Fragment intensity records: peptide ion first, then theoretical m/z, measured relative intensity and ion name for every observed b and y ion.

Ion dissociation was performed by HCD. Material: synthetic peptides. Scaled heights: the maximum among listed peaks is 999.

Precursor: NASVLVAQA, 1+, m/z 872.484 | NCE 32
{186.0873, 674} b2
{218.1135, 214} y2
{273.1194, 353} b3
{289.1506, 197} y3
{372.1878, 874} b4
{388.2191, 66} y4
{485.2718, 999} b5
{501.3031, 60} y5
{584.3402, 276} b6
{655.3774, 100} b7
{783.4359, 23} b8

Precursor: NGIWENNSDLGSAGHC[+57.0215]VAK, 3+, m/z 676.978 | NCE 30
{147.1128, 260} y1
{172.0717, 879} b2
{218.1499, 155} y2
{285.1557, 913} b3
{317.2183, 43} y3
{443.7136, 49} y9^2
{471.2350, 64} b4
{477.2490, 226} y4
{500.2556, 64} y10^2
{601.2852, 55} y12^2
{614.3079, 50} y5
{658.3066, 239} y13^2
{671.3293, 539} y6
{715.3281, 488} y14^2
{742.3665, 226} y7
{779.8494, 984} y15^2
{829.3985, 237} y8
{872.8890, 999} y16^2
{886.4200, 738} y9
{999.5040, 340} y10
{1114.5310, 184} y11
{1201.5630, 171} y12

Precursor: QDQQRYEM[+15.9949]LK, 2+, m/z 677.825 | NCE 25
{147.1128, 119} y1
{260.1969, 133} y2
{407.2323, 139} y3
{548.2299, 378} b8^2
{556.2819, 999} y8^2
{604.7719, 109} b9^2
{613.7953, 43} y9^2
{656.3110, 132} b5
{948.4170, 182} b7
{1095.4524, 173} b8
{1111.5564, 52} y8
{1208.5365, 196} b9

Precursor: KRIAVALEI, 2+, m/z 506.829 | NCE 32
{132.1019, 392} y1
{235.1659, 4} b4^2
{261.1445, 118} y2
{284.7001, 34} b5^2
{285.2033, 47} b2
{320.2187, 121} b6^2
{374.2286, 23} y3
{376.7607, 206} b7^2
{398.2874, 22} b3
{441.2820, 193} b8^2
{469.3245, 118} b4
{568.3929, 317} b5
{639.4301, 901} b6
{752.5141, 999} b7
{881.5567, 678} b8
{884.5564, 7} y8

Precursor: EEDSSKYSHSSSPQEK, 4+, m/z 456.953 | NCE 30
{147.1128, 301} y1
{251.1370, 277} y4^2
{276.1554, 260} y2
{404.2140, 136} y3
{450.2145, 186} y8^2
{455.5529, 230} y12^3
{484.5636, 667} y13^3
{493.7305, 126} y9^2
{501.2667, 631} y4
{522.9059, 999} y14^3
{565.9200, 269} y15^3
{575.2622, 323} y10^2
{588.2988, 228} y5
{639.3097, 107} y11^2
{675.3308, 316} y6
{682.8257, 137} y12^2
{762.3629, 428} y7

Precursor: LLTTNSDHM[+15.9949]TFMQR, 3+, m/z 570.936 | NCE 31
{175.1190, 168} y1
{227.1754, 253} b2
{303.1775, 45} y2
{328.2231, 45} b3
{415.1884, 22} y6^2
{434.2180, 92} y3
{483.7178, 119} y7^2
{581.2864, 78} y4
{584.7473, 75} y9^2
{641.7688, 242} y10^2
{682.3341, 126} y5
{692.2927, 307} y11^2
{742.8165, 999} y12^2
{799.3585, 201} y13^2
{829.3695, 111} y6
{966.4284, 80} y7
{1081.4553, 42} y8
{1168.4874, 57} y9
{1282.5303, 40} y10

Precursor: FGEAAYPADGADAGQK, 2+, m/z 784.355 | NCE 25
{147.1128, 66} y1
{205.0972, 47} b2
{275.1714, 20} y2
{334.1397, 94} b3
{403.2299, 48} y4
{405.1768, 85} b4
{465.2198, 62} y10^2
{476.2140, 117} b5
{546.7515, 53} y11^2
{639.2773, 193} b6
{646.3155, 65} y7
{761.3424, 50} y8
{832.3795, 32} y9
{929.4323, 999} y10
{1092.4956, 276} y11
{1163.5327, 90} y12

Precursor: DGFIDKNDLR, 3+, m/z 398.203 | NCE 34
{173.0557, 106} b2
{175.1190, 317} y1
{288.2030, 999} y2
{320.1241, 47} b3
{323.1876, 211} y5^2
{380.7010, 379} y6^2
{403.2299, 130} y3
{437.2431, 237} y7^2
{510.7773, 45} y8^2
{517.2729, 356} y4
{539.2880, 39} y9^2
{645.3679, 188} y5
{760.3948, 348} y6
{790.3730, 12} b7
{873.4789, 35} y7